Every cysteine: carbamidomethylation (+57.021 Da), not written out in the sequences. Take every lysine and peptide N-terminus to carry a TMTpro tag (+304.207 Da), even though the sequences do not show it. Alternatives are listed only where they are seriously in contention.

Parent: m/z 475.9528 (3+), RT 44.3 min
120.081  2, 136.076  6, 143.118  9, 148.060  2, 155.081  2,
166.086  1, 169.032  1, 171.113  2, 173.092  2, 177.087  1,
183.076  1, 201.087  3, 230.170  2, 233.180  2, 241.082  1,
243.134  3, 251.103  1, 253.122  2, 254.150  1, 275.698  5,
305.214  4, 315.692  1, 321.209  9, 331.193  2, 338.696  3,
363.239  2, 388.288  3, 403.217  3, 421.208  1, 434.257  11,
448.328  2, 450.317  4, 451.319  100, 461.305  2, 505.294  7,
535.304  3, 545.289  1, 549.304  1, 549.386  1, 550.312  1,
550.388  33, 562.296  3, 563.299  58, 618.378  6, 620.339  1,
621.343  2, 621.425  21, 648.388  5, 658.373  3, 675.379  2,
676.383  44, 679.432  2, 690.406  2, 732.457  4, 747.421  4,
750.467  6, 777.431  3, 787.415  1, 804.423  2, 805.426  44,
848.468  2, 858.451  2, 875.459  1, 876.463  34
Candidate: EELEAVK
Match confidence: possible, 55%
Could also be: EEIEAVK, possible, 40%
Fragment ions under the best match:
ion	m/z
y1+	451.32
b2+	563.30
b3+	676.38
b4+	805.43
b5+	876.46
y2+	550.39
y3+	621.43
b1+	434.26
internal-AV-CO	143.12
y4+	750.47
a3+	648.39
y2++	275.70
intact tag	305.21
y4-H2O+	732.46
a4+	777.43
internal-EL	243.13
a2+	535.30
b3-H2O+	658.37
internal-EA	201.09
internal-EA-CO	173.09
a5+	848.47
internal-AV	171.11
b5-H2O+	858.45
internal-EA-H2O	183.08
b4-H2O+	787.42
b2-H2O+	545.29

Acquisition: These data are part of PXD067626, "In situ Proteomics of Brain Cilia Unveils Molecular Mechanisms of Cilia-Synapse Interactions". The sample under study is from Mus musculus. Sample conditions: extract: streptavidin-enriched biotinylated proteins; fraction: fraction 2. The enzyme used for digestion was trypsin. The experiment used HCD for fragmentation.